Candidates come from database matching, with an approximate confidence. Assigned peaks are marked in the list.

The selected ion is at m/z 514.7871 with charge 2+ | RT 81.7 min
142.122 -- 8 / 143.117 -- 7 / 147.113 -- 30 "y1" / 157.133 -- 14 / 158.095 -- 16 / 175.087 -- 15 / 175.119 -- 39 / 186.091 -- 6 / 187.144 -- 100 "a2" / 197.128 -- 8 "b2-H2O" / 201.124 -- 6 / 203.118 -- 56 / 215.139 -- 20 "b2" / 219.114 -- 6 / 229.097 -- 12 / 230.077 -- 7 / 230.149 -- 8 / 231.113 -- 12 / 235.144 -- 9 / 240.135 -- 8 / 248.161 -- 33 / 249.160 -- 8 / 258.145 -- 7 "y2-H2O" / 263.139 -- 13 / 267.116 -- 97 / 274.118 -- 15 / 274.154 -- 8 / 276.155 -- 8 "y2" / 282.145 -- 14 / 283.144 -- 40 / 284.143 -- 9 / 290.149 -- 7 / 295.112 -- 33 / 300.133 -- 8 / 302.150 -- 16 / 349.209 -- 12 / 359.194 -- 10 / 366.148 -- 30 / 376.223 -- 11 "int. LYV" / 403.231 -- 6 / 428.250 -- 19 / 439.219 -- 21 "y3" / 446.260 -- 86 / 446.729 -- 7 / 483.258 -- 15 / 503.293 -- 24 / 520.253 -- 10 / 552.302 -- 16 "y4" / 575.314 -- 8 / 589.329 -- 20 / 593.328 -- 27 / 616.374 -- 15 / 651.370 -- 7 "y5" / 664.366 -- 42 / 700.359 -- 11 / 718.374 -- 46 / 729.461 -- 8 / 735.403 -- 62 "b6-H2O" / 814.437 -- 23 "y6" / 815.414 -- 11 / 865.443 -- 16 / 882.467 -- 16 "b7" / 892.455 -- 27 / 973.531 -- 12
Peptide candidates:
1) TLYVIYEK (very high)
PTMs: none; Chemical formula: C50H77N9O14; Theoretical neutral mass: 1027.5590 Da; Mass error: +0.6 ppm; Explained intensity: 25%; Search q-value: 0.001; Organism: Rattus norvegicus; Precursor neutral mass: 1027.560 Da
Another precursor seems to contribute: M[+15.9949]FAAFPTTK (2+, m/z 515.26): y2 248.161, b2 295.112, y3 349.209, b3 366.148, y4 446.260, y5 593.328, y6 664.366

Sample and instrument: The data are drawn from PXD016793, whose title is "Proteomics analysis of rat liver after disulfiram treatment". Sample species: Rattus norvegicus. The sample: strain: Sprague-Dawley; material: liver; treatment: none (standard diet alone); dose: 0 mg/kg body weight; medium: standard diet; time: 12 weeks. Cleaved with trypsin. Spectra were recorded on Q Exactive using HCD fragmentation.